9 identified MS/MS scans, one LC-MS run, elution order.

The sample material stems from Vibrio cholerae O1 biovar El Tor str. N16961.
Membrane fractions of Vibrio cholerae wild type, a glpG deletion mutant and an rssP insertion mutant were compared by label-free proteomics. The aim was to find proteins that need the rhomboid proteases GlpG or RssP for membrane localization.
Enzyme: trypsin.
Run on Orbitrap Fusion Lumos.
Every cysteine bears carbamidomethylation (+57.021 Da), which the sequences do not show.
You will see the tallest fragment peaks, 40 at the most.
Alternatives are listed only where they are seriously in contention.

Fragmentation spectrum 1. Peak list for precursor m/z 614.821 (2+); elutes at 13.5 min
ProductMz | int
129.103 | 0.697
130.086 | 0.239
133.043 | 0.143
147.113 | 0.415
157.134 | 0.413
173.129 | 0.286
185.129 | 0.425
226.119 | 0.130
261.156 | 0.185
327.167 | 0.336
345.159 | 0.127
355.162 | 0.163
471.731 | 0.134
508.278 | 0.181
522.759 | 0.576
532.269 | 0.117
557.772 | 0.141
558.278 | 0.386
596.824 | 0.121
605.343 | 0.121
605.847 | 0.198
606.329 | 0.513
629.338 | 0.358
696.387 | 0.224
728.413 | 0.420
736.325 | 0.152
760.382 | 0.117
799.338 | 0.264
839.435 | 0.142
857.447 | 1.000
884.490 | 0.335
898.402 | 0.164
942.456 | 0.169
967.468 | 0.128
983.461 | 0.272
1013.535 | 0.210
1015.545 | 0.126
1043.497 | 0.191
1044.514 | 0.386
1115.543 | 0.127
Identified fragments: y1-H2O at 129.103; y9(2+) at 522.759; b2 at 185.129; y1 at 147.113; a2 at 157.134; y10(2+) at 558.278; y9 at 1044.514; y8 at 884.490; b9 at 983.461; b7 at 799.338; y1-NH3 at 130.086; C(cam) immonium at 133.043; y10 at 1115.543; b3 at 345.159
Rank 1: LACSTHELAVK [confident, 99%]
Chemical formula: C52H89N15O17S

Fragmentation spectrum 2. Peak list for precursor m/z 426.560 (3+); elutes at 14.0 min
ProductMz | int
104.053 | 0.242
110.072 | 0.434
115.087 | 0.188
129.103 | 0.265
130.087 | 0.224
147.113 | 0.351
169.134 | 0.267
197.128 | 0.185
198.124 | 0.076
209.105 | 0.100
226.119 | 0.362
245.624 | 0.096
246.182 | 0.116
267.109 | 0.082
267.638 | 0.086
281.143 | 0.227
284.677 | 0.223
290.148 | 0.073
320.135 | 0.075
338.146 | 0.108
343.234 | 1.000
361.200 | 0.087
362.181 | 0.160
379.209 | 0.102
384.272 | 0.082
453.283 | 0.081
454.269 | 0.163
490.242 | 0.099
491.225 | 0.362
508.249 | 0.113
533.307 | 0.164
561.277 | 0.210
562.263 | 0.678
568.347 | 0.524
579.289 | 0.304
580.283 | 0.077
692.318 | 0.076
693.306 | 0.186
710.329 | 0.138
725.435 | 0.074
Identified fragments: y3 at 343.234; b5-NH3 at 562.263; y5 at 568.347; H immonium at 110.072; b4-NH3 at 491.225; int PQ at 226.119; y1 at 147.113; b5 at 579.289; int PV-CO at 169.134; y1-H2O at 129.103; M immonium at 104.053; b5-H2O(2+) at 281.143; y1-NH3 at 130.087; y5(2+) at 284.677; b5-H2O at 561.277; b6-NH3 at 693.306; int PV at 197.128; y4-NH3 at 454.269; b3-NH3 at 362.181; b6 at 710.329; y2 at 246.182; b4 at 508.249; int HEA at 338.146; b3 at 379.209; b4-H2O at 490.242; b4-H2O(2+) at 245.624; b3-H2O at 361.200; int HE at 267.109; y4-H2O at 453.283; b6-H2O at 692.318; int PQ-CO at 198.124; int HEA-H2O at 320.135; b5(2+) at 290.148
Rank 1: QIHEAMPQPVK [confident, 99%]
Chemical formula: C56H92N16O16S

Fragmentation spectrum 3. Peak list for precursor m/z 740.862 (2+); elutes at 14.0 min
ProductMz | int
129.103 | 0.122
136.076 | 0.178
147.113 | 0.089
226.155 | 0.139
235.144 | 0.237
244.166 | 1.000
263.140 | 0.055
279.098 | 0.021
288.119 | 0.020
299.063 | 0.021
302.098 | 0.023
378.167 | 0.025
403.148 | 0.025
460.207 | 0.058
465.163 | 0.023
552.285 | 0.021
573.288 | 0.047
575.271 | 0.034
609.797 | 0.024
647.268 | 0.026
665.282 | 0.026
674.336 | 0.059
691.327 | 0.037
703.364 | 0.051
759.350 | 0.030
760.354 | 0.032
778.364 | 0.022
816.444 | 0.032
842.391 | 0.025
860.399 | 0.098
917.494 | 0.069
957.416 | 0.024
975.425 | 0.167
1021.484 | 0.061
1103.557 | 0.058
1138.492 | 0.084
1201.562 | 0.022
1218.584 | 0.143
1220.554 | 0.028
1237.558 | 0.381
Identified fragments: y2 at 244.166; b11 at 1237.558; a2 at 235.144; Y immonium at 136.076; y11 at 1218.584; y2-H2O at 226.155; y1-H2O at 129.103; y1 at 147.113; y8 at 917.494; b9 at 1021.484; int KDTD at 460.207; y10 at 1103.557; b2 at 263.140; y6 at 703.364; y12(2+) at 691.327; y5 at 575.271; b7-H2O at 760.354; y7 at 816.444; b6-H2O at 647.268; b6 at 665.282; b3 at 378.167; int DGET at 403.148; y11(2+) at 609.797; int YDGE at 465.163; int DGE at 302.098; y11-NH3 at 1201.562; b7 at 778.364; int YD at 279.098; y10(2+) at 552.285; int GET at 288.119
Rank 1: VYDGETLKDTDPK [confident, 99%]
Chemical formula: C64H101N15O25

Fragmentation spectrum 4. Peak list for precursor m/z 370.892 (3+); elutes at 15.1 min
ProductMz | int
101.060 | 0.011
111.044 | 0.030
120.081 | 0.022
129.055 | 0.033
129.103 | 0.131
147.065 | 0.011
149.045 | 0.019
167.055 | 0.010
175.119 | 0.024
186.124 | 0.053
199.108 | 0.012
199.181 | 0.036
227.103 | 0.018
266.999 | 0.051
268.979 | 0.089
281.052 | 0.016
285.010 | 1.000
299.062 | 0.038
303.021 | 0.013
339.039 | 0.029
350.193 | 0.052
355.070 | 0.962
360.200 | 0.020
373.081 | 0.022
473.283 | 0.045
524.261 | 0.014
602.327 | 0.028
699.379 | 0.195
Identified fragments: y6 at 699.379; y6(2+) at 350.193; y4 at 473.283; a2 at 199.181; y5 at 602.327; y1 at 175.119; y3 at 360.200
Rank 1: LLGKPELGQR [fairly confident, 90%]
Chemical formula: C49H87N15O14

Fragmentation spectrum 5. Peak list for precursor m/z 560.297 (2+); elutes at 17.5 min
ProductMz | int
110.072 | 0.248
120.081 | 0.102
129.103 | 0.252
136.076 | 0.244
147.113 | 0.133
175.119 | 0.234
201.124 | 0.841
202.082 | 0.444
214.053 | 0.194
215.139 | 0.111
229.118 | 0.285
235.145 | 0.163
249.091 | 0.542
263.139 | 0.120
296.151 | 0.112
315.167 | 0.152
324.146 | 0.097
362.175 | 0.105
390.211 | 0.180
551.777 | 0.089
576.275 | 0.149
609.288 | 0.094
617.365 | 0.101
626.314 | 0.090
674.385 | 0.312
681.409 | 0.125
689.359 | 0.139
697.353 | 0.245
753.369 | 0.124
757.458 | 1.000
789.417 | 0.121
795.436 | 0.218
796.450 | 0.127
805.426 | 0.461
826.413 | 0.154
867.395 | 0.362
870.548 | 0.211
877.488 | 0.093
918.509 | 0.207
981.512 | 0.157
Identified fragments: y6 at 805.426; b2 at 202.082; y5 at 674.385; y1-H2O at 129.103; y7 at 918.509; b3 at 315.167; y1 at 147.113; p-NH3(2+) at 551.777
Rank 1: SNLMEELRK [confident, 98%]
Chemical formula: C46H82N14O16S
Likely co-fragmented peptide: DIVYVNM(+15.99)HLADSQR, charge 3, m/z 559.61; its peaks: y1 at 175.119; b2 at 229.118; y3 at 390.211; y5 at 576.275; y6 at 689.359; y7 at 826.413

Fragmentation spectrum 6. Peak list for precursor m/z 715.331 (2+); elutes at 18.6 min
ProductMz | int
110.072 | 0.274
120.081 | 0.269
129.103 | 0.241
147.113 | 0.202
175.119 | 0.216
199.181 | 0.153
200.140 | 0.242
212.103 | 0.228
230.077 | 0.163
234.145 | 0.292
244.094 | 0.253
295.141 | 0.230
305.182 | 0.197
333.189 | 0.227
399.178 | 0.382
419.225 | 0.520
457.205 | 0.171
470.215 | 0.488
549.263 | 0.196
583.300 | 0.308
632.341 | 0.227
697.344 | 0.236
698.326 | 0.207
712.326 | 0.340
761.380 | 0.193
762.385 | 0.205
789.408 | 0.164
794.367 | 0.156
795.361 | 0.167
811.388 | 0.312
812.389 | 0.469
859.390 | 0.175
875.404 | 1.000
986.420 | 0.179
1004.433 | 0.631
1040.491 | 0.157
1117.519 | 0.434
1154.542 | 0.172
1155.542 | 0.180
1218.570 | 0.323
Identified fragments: y8 at 1004.433; y9 at 1117.519; y6 at 712.326; y10 at 1218.570; b3-H2O at 295.141; b2 at 212.103; y3 at 333.189; y1 at 175.119; y5 at 549.263; y8-H2O at 986.420
Rank 1: NPTLEYYTDSAR [confident, 99%]
Chemical formula: C62H92N16O23
Likely co-fragmented peptide: FNHAINNLDNINENVNASK, charge 3, m/z 714.35; its peaks: y1 at 147.113; y2 at 234.145; y3 at 305.182; b3 at 399.178; y4 at 419.225; b4 at 470.215; b5 at 583.300; y6 at 632.341; b6 at 697.344; y7 at 761.380; b7 at 811.388

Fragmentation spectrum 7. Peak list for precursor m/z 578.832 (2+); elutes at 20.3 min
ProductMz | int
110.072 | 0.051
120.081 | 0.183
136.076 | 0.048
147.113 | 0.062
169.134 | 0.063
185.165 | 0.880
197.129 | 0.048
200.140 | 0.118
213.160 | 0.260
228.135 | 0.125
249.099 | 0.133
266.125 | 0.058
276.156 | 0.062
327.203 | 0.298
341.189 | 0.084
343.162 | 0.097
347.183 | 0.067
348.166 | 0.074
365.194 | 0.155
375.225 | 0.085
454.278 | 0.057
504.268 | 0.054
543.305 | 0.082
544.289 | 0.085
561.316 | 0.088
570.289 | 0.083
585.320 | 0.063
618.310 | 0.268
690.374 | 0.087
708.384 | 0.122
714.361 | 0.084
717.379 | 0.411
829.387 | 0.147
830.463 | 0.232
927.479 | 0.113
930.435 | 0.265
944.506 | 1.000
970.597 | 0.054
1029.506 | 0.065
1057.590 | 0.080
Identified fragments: y8 at 944.506; a2 at 185.165; y6 at 717.379; b3 at 327.203; y5 at 618.310; b2 at 213.160; y7 at 830.463; int IN at 228.135; int IN-CO at 200.140; y8-NH3 at 927.479; int VNE at 343.162; y3 at 375.225; y9 at 1057.590; y2 at 276.156; y1 at 147.113; y4 at 504.268
Rank 1: VINLVNEVEK [confident, 99%]
Chemical formula: C51H89N13O17
Likely co-fragmented peptide: QHVPVFVTDEMIGHK, charge 3, m/z 579.63; its peaks: b2 at 266.125; b3 at 365.194; y4 at 454.278; b5 at 561.316; y5 at 585.320; b6 at 708.384; y6 at 714.361; y7 at 829.387; y8 at 930.435; y9 at 1029.506

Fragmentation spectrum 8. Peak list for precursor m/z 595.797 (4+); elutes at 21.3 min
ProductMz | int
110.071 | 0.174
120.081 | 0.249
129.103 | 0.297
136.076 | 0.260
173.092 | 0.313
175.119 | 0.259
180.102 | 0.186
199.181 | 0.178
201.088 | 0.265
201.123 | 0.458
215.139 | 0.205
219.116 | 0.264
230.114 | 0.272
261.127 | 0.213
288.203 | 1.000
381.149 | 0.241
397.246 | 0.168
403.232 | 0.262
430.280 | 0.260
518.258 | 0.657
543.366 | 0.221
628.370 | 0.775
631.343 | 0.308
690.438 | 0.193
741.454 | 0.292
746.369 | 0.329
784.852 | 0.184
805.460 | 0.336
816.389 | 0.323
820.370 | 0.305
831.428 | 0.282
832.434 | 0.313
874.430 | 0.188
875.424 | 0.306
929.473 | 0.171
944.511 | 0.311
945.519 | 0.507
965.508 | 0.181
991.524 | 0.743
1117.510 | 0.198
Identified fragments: y2 at 288.203; b6 at 628.370; y4 at 518.258; y6 at 746.369; int AE-CO at 173.092; y5 at 631.343; b17(2+) at 875.424; y15(2+) at 820.370; b7 at 741.454; int AE at 201.088; y3 at 403.232; y1 at 175.119; y10 at 1117.510; y8 at 874.430; y14(2+) at 784.852; H immonium at 110.071
Rank 1: KVLESAIANAEHNEGADIDDLR [confident, 99%]
Chemical formula: C99H162N30O38

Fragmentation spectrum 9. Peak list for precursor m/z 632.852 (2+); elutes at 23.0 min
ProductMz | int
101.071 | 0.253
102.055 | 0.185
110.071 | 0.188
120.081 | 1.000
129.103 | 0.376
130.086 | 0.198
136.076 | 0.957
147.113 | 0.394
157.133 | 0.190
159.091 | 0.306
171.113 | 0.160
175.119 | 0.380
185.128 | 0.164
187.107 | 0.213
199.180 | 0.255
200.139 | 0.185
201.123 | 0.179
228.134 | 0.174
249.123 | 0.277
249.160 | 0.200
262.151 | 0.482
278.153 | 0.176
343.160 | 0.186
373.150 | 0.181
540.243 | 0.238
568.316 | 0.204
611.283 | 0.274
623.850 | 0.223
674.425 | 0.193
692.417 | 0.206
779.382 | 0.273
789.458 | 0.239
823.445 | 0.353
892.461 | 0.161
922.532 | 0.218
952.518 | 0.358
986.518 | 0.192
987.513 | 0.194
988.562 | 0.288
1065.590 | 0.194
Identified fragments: Y immonium at 136.076; y1 at 147.113; y1-H2O at 129.103; y8 at 952.518; a1 at 101.071; y7 at 789.458; p-H2O(2+) at 623.850; y1-NH3 at 130.086; y9 at 1065.590; y6 at 674.425; y2 at 278.153
Rank 1: QALYDGLLLMK [confident, 99%]
Chemical formula: C58H97N13O16S